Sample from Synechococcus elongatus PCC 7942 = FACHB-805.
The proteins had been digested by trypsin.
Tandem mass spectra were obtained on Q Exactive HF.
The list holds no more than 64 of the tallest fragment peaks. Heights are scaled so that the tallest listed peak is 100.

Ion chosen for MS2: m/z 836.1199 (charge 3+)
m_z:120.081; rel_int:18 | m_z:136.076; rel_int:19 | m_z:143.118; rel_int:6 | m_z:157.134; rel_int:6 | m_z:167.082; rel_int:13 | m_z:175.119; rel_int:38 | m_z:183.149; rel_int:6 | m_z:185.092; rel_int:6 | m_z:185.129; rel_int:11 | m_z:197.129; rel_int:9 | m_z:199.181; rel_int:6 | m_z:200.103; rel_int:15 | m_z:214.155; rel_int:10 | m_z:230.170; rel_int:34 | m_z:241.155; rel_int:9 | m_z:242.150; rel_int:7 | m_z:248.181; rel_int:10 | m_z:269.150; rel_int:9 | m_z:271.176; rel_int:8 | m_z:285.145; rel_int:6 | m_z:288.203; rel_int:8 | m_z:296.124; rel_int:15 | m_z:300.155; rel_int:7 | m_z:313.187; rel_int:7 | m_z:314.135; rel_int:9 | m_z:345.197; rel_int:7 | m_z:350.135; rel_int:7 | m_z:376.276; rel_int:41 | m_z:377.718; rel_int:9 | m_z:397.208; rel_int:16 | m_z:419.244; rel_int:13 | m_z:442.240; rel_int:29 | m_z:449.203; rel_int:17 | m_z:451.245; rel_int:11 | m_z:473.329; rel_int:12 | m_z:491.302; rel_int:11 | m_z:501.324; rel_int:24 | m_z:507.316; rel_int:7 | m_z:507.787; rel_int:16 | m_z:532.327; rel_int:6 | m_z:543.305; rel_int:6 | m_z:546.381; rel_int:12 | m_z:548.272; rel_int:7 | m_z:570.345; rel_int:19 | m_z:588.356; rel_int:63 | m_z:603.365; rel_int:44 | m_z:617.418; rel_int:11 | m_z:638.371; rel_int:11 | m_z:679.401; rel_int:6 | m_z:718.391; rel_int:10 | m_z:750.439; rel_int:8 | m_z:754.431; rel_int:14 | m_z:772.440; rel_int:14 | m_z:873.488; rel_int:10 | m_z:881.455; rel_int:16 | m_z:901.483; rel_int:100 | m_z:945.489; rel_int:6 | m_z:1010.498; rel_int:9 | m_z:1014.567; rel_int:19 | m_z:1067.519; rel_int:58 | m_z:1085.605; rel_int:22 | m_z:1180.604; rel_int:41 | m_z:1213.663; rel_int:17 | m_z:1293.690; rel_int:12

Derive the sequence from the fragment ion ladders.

The precursor sits at m/z 836.1199 with charge 3+, so the neutral mass is 2505.338 Da.

Start at 19.018 (water plus a proton) and follow the y series from the C-terminus:
y1 175.119: +156.101 = R
y2 288.203: +113.084 = L/I
y3 419.244: +131.041 = M
y4 532.327: +113.083 = L/I
y5 603.365: +71.038 = A
y6 718.391: +115.026 = D
y7 881.455: +163.064 = Y
y8 1010.498: +129.043 = E
y9 1067.519: +57.021 = G
y10 1180.604: +113.085 = L/I
y11 1293.690: +113.086 = L/I
Last y ion to whole peptide (MH+): 1212.66 = a gap of unknown composition

b-ion series, N-terminus onward, starting at 1.007 (a proton):
b ion 501.324: +500.317 = a gap of unknown composition
b ion 588.356: +87.032 = S
b ion 772.440: +184.084 = a gap that may be P + S (this step gives no order)
b ion 901.483: +129.043 = E
b ion 1014.567: +113.084 = L/I
b ion 1085.605: +71.038 = A
b ion 1213.663: +128.058 = Q

What the steps support is <500.317>S<184.084>ELAQLLGEYDALMLR; they leave the rest open. Any L could be I.

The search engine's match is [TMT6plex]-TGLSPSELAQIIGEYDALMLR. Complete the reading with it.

Gap 500.317 -> [TMT6plex]-TGL (500.316)
Gap 184.084 -> PS (184.085)
The peptide's calculated mass is 2505.335 Da.

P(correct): 0.99
Annotation: 136.08 [immonium Y] | 157.13 [int. LA-CO] | 167.08 [int. SP-H2O] | 175.12 [y1] | 185.09 [int. SP] | 185.13 [int. LA] | 200.10 [int. AQ] | 214.16 [int. QI-CO] | 230.17 [intact tag] | 242.15 [int. QI] | 271.18 [y2-NH3] | 288.20 [y2] | 296.12 [int. PSE-H2O] | 300.16 [int. IGE] | 313.19 [int. LAQ] | 314.14 [int. PSE] | 350.14 [int. GEY] | 419.24 [y3] | 473.33 [a3] | 501.32 [b3] | 532.33 [y4] | 570.35 [b4-H2O] | 588.36 [b4] | 603.37 [y5] | 718.39 [y6] | 754.43 [b6-H2O] | 772.44 [b6] | 873.49 [a7] | 881.46 [y7] | 901.48 [b7] | 1010.50 [y8] | 1014.57 [b8] | 1067.52 [y9] | 1085.61 [b9] | 1180.60 [y10] | 1213.66 [b10] | 1293.69 [y11]